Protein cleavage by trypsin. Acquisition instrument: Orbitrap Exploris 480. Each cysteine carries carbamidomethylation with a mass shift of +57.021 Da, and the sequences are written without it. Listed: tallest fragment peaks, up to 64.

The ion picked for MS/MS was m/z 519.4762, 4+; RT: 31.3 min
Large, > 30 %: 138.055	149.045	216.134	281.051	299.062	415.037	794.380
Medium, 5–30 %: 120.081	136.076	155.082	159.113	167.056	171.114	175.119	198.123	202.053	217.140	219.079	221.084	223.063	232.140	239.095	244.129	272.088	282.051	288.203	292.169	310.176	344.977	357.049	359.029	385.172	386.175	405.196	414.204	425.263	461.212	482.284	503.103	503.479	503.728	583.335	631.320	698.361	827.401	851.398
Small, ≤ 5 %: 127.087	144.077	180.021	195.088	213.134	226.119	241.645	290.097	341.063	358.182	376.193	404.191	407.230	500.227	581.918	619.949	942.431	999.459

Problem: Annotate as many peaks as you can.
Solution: {"175.119": "y1", "288.203": "y2", "425.263": "y3", "213.134": "y3++", "482.284": "y4", "241.645": "y4++", "583.335": "y5", "292.169": "y5++", "698.361": "y6", "827.401": "y7", "414.204": "y7++", "942.431": "y8", "999.459": "y9", "500.227": "y9++", "581.918": "y16+++", "219.079": "b2", "405.196": "y7-H2O++", "155.082": "b2-CH4SO", "503.479": "precursor-CH4SO++++", "120.081": "imm F", "503.728": "precursor-CH4SO++++ isotope"}

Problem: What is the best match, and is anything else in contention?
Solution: AM[+15.9949]LFGHSDSNGDEDTGHLR
Confidence in the match: very high

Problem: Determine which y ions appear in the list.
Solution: y1, y2, y3, y4, y5, y6, y7, y8, y9 and y16.

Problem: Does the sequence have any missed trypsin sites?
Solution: Count: 0.

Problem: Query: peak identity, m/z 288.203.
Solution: The peak at m/z 288.203 comes from y2, that is, the last 2 residues (LR), charge 1+.

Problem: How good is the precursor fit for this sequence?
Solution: Taking 519.4775 as the calculated m/z, the error equals -2.6 ppm.